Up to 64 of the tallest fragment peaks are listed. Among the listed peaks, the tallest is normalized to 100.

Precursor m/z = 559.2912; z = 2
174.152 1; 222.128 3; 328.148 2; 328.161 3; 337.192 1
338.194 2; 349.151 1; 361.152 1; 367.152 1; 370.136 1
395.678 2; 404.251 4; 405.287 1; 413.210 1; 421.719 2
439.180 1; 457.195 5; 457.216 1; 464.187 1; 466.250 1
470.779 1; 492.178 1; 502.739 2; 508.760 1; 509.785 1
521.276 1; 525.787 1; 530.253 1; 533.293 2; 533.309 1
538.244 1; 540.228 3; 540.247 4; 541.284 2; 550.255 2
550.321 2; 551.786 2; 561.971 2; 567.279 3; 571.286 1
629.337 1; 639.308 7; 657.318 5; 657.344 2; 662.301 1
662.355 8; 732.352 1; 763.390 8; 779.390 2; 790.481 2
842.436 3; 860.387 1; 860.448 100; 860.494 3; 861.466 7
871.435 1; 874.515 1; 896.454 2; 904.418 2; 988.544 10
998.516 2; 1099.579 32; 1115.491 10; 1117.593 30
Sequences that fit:
1. EKPTEETVGK 0.99
Modified residues: none | Chemical formula: C47H80N12O19 | Theoretical neutral mass: 1116.5663 Da | Precursor mass error: +1.4 ppm | Share of listed intensity explained: 46% | Bond coverage: 5 of 9 | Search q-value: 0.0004
Annotation:
y4 404.251
y5 533.293
y7 763.390
y8 860.448
y9 988.544
y8-H2O 842.436
y8-H2O²⁺ 421.719
b3-H2O 337.192
b5-H2O 567.279
b6-NH3²⁺ 349.151
b8-H2O 896.454
int(PTEE) 457.195
int(PTEETV) 657.318

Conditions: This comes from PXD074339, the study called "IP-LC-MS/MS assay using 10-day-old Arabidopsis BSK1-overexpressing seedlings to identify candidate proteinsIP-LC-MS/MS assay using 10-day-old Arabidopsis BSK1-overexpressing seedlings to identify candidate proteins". The specimen is from Arabidopsis thaliana. Sample conditions: material: seedlings; time: 10 days; extract: anti-GFP immunoprecipitation. Proteolytic enzyme: trypsin. Run on timsTOF Pro, fragmented with CID.